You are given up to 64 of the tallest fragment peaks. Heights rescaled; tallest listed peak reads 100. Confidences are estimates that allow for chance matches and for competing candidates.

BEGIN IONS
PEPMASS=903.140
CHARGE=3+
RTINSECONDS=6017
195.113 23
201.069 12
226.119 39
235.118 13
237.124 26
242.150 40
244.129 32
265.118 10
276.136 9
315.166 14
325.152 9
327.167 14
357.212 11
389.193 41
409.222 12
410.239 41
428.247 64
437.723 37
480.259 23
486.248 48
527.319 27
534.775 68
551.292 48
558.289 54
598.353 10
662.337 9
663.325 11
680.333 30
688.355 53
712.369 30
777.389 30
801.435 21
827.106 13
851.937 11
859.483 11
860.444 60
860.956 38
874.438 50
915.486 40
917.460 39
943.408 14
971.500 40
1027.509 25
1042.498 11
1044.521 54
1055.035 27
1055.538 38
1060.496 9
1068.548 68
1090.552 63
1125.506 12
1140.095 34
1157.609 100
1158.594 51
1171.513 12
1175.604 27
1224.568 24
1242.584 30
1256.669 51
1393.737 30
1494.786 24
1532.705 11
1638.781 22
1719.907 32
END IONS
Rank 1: IDKAVAFQNPQTHVIENLHAAAYR isolated at M+1
Match probability: 0.90
Elemental formula: C121H188N36O35; Theoretical neutral mass: 2705.4038 Da; Cleavages seen: 17 of 23; From protein: Cytochrome b-c1 complex subunit 2, mitochondrial (UQCRC2, P22695); Protein positions: 160-183; Residues the ladder does not order: I1-K3, F7-Q8, P10-Q11, A22-R24
Assigned peaks: internal PQ at 226.119, internal AVA at 242.150, internal DK at 244.129, internal FQ at 276.136, internal DKA at 315.166, internal PQT at 327.167, b3 at 357.212, y3 at 409.222, b4-H2O at 410.239, b4 at 428.247, y4 at 480.259, b5 at 527.319, y5 at 551.292, b6 at 598.353, y6 at 688.355, y7 at 801.435, y15-NH3²⁺ at 851.937, y15²⁺ at 860.444, y8 at 915.486, y16²⁺ at 917.460, y9-NH3 at 1027.509, y9 at 1044.521, y18²⁺ at 1055.035, y18²⁺+i at 1055.538, y19²⁺ at 1090.552, y20²⁺ at 1140.095, y10 at 1157.609, y21²⁺ at 1175.604, y11 at 1256.669, y12 at 1393.737, y13 at 1494.786, y15 at 1719.907

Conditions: Organism: Homo sapiens. Experimental condition: material: colon mucosa biopsy (sigmoid); clinical group: ulcerative colitis (non-inflamed tissue); method: nanoLC C18, Q Exactive Plus, positive DDA, label-free. Enzymatic digestion was performed using trypsin. MS2 fragmentation method: HCD.